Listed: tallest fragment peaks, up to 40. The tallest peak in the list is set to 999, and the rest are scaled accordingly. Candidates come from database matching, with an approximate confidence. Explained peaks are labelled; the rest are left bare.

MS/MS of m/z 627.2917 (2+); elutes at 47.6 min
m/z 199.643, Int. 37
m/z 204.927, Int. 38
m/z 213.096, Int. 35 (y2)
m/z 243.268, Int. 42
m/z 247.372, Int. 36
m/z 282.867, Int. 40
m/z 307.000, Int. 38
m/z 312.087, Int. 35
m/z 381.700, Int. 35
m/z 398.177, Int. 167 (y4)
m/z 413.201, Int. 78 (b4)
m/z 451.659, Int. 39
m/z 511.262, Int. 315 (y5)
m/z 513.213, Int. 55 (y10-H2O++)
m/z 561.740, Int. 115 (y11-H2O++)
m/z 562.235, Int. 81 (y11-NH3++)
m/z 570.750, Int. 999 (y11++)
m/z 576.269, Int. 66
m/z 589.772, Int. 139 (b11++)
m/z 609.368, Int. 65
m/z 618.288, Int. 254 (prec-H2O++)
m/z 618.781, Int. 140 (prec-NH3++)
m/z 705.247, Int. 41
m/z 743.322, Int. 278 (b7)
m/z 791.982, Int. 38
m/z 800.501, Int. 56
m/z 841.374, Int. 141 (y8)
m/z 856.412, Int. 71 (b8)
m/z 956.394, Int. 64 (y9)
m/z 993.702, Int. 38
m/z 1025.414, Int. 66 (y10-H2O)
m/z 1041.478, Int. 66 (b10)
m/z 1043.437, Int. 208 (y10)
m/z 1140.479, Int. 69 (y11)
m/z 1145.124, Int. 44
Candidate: LPSDSQDLGQHG
Certainty: almost certain
PTMs: none | Monoisotopic mass: 1252.5684 Da | Bond coverage: 8 of 11 | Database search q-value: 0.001 | Protein: Serglycin (SRGN, P10124) | Location: 140-151 | Taxon: Homo sapiens

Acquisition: Taxonomy: Homo sapiens. Cell lysis, HLA class I capture with W6/32 or HLA-DR capture with L243 on Protein A Sepharose, acetic acid elution, MWCO filtration, C18 StageTip desalting; nanoLC-MS/MS on in-house C18 columns, Orbitrap Elite (patients) or Fusion Lumos (cell lines). Recorded for this sample: material: peripheral blood mononuclear cells; clinical group: acute myeloid leukemia; extract: HLA-bound peptides (immunoprecipitation). Was there a digestion step? No, the peptides were measured without protease treatment. Note that fragmentation was by CID.